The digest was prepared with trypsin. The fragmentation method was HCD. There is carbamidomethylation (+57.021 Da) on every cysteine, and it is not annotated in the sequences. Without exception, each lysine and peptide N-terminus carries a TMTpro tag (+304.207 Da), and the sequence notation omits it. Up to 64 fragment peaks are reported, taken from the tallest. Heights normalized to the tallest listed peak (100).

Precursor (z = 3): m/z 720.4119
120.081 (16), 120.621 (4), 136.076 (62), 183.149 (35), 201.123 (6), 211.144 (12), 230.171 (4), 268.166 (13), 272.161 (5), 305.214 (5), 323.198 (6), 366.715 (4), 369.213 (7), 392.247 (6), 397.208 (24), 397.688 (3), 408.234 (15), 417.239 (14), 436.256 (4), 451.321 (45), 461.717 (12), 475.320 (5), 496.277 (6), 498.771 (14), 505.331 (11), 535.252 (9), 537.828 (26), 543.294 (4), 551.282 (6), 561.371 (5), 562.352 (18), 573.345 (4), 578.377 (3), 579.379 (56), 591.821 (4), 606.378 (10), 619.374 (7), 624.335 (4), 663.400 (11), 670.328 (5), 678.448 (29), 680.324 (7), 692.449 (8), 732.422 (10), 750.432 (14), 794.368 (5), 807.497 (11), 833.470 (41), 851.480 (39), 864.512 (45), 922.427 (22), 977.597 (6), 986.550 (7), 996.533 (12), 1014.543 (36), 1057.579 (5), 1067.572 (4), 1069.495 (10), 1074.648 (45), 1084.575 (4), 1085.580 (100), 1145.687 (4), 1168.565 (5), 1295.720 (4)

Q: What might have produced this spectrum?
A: SITGSTYAPIGEVQK, very strong

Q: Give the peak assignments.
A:
1085.580 → b8
136.076 → Imm-Y
579.379 → y2
451.321 → y1
864.512 → y5
1074.648 → y7
833.470 → b6-H2O
851.480 → b6
1014.543 → b7
183.149 → int PI-CO
678.448 → y3
537.828 → y7(2+)
397.208 → int PIGE
562.352 → y2-NH3
750.432 → b5
268.166 → int PIG
211.144 → int PI
996.533 → b7-H2O
807.497 → y4
663.400 → b4
505.331 → b2
606.378 → b3
732.422 → b5-H2O
986.550 → a7
496.277 → int PIGEV
977.597 → y6
392.247 → b1
1057.579 → a8
561.371 → y2-H2O
305.214 → cleaved tag
272.161 → int ITG
573.345 → y8(2+)
624.335 → int PIGEVQ
1067.572 → b8-H2O
1295.720 → b10
1145.687 → y8

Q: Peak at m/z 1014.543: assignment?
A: The ion b7 gives the peak at m/z 1014.543; it corresponds to the first 7 residues (SITGSTY), charge 1+.

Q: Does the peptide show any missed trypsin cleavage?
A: Missed cleavages: none.

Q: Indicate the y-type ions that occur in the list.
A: y1, y2, y3, y4, y5, y6, y7 and y8.

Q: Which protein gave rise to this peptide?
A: Sarcoplasmic/endoplasmic reticulum calcium ATPase 2 (Atp2a2, O55143), residues 383 to 397.